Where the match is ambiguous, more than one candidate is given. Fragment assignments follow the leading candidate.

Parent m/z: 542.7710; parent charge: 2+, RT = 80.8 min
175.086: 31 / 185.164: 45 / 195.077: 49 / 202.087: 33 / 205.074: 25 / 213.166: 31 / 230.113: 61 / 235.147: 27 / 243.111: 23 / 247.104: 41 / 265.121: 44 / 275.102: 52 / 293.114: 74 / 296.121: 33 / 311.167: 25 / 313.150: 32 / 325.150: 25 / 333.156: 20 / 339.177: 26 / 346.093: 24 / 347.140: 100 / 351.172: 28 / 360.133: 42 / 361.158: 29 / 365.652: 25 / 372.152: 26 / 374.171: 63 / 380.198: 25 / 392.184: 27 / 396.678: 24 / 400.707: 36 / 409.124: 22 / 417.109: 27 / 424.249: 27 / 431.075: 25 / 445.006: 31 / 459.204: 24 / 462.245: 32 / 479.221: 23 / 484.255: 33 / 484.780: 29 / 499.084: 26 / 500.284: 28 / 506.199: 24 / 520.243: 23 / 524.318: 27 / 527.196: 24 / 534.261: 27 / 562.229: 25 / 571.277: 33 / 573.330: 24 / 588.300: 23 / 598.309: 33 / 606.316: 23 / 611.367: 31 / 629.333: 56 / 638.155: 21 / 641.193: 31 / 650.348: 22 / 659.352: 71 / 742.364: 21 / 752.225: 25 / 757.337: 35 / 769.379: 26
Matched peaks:
265.121	a2
275.102	b2-H2O
293.114	b2
333.156	y3-H2O
351.172	y3
374.171	b3-H2O
392.184	b3
479.221	y4
534.261	precursor-NH3^2+
588.300	b5-H2O
606.316	b5
Proposed peptides:
#1 EYVLTQQGF 0.95
PTMs: none
Chemical formula: C50H73N11O16
Mass error: +3.5 ppm
Backbone bonds with an ion: 4 of 8
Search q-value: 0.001
From protein: Protein-glutamine gamma-glutamyltransferase 2 (Tgm2, P21981)
Protein's organism: Mus musculus
Neutral mass: 1083.527 Da
Peptide ends: one end was not made by the enzyme
Residues whose order the peaks leave open: E1-Y2, L4-T5, Q7-F9

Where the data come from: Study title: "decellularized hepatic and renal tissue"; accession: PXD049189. Material from Mus musculus was analysed. Proteolysis: trypsin. The instrument in this experiment was impact II.